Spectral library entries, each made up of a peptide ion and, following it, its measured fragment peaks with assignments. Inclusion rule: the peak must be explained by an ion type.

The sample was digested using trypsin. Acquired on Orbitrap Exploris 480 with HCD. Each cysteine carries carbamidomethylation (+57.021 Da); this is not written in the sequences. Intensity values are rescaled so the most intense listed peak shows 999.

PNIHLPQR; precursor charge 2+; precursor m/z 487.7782
```
• 110.071; 172 = Imm-H
• 175.119; 359 = y1
• 212.103; 733 = b2
• 325.187; 225 = b3
• 383.200; 101 = y3-NH3
• 400.230; 999 = y3
• 434.249; 99 = a4
• 439.255; 169 = y7++
• 462.244; 166 = b4
• 479.268; 140 = prec-NH3++
• 513.313; 532 = y4
• 650.373; 805 = y5
• 763.456; 207 = y6
• 877.494; 192 = y7
• 974.551; 318 = prec
```
How sure: very high

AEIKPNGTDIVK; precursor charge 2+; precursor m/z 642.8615
```
• 102.055; 75 = Imm-E
• 129.102; 956 = y1-H2O
• 130.086; 127 = y1-NH3
• 147.113; 251 = y1
• 173.092; 93 = a2
• 201.087; 341 = b2
• 246.181; 105 = y2
• 314.169; 70 = b3
• 485.198; 68 = internal PNGTD
• 486.279; 193 = y9++
• 542.820; 125 = y10++
• 825.450; 60 = y8-H2O
• 826.434; 56 = y8-NH3
• 843.456; 999 = y8
• 926.456; 157 = b9
• 971.550; 125 = y9
• 1039.540; 105 = b10
• 1138.605; 63 = b11
```
How sure: very high

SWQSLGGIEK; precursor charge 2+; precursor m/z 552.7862
```
• 101.071; 375 = Imm-Q
• 102.055; 79 = Imm-E
• 115.050; 215 = internal GG
• 129.102; 276 = y1-H2O
• 130.086; 135 = y1-NH3
• 147.113; 307 = y1
• 159.092; 85 = Imm-W
• 216.097; 110 = internal QS
• 246.123; 999 = a2
• 258.144; 96 = y2-H2O
• 274.119; 770 = b2
• 276.156; 139 = y2
• 341.220; 66 = internal LGGI
• 402.177; 74 = b3
• 407.227; 170 = y8-H2O++
• 416.236; 92 = y8++
• 446.262; 82 = y4
• 503.282; 342 = y5
• 616.369; 174 = y6
• 703.398; 766 = y7
• 813.447; 210 = y8-H2O
• 814.430; 624 = y8-NH3
• 831.457; 847 = y8
```
How sure: very high

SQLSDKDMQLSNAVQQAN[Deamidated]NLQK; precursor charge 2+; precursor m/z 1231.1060
```
• 129.102; 94 = y1-H2O
• 216.097; 283 = b2
• 257.161; 84 = y2-H2O
• 258.143; 90 = y2-NH3
• 275.170; 150 = y2
• 329.182; 94 = b3
• 388.254; 175 = y3
• 485.268; 63 = y4-NH3
• 502.297; 834 = y4
• 531.241; 87 = b5
• 617.324; 820 = y5
• 688.361; 418 = y6
• 756.356; 68 = b7-H2O
• 774.362; 312 = b7
• 799.393; 155 = y7-NH3
• 816.419; 273 = y7
• 905.404; 227 = b8
• 927.455; 218 = y8-NH3
• 944.479; 439 = y8
• 957.474; 91 = y17-NH3++
• 965.985; 310 = y17++
• 1023.493; 100 = y18++
• 1033.459; 251 = b9
• 1043.544; 232 = y9
• 1067.023; 173 = y19++
• 1114.581; 222 = y10
• 1123.559; 185 = y20++
• 1129.525; 70 = b10-NH3
• 1146.544; 296 = b10
• 1222.103; 422 = prec-H2O++
• 1222.599; 999 = prec-NH3++
• 1228.635; 176 = y11
• 1315.657; 525 = y12
• 1347.622; 101 = b12
• 1418.657; 127 = b13
• 1428.748; 245 = y13
• 1500.689; 67 = b14-NH3
• 1517.720; 319 = b14
• 1539.777; 61 = y14-NH3
• 1556.801; 141 = y14
• 1645.781; 169 = b15
• 1687.847; 179 = y15
• 1773.859; 129 = b16
• 1802.868; 156 = y16
• 1844.885; 215 = b17
• 1959.908; 275 = b18
```
How sure: very high

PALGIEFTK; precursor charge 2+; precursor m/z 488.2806
```
• 102.055; 97 = Imm-E
• 120.081; 212 = Imm-F
• 129.102; 364 = y1-H2O
• 130.086; 117 = y1-NH3
• 141.102; 834 = a2
• 143.118; 38 = internal LG-CO
• 147.113; 230 = y1
• 157.133; 194 = internal AL-CO
• 169.097; 999 = b2
• 171.112; 46 = internal LG
• 185.128; 54 = internal AL
• 215.139; 41 = internal IE-CO
• 230.150; 32 = y2-H2O
• 243.133; 38 = internal IE
• 248.160; 145 = y2
• 249.123; 32 = internal FT
• 282.181; 109 = b3
• 300.155; 54 = internal GIE
• 339.203; 81 = b4
• 395.228; 210 = y3
• 413.242; 32 = internal LGIE
• 447.223; 41 = internal GIEF
• 506.258; 35 = y4-H2O
• 524.272; 146 = y4
• 581.331; 64 = b6
• 637.353; 57 = y5
• 694.376; 547 = y6
• 789.443; 60 = y7-H2O
• 807.460; 871 = y7
• 878.496; 733 = y8
```
How sure: very high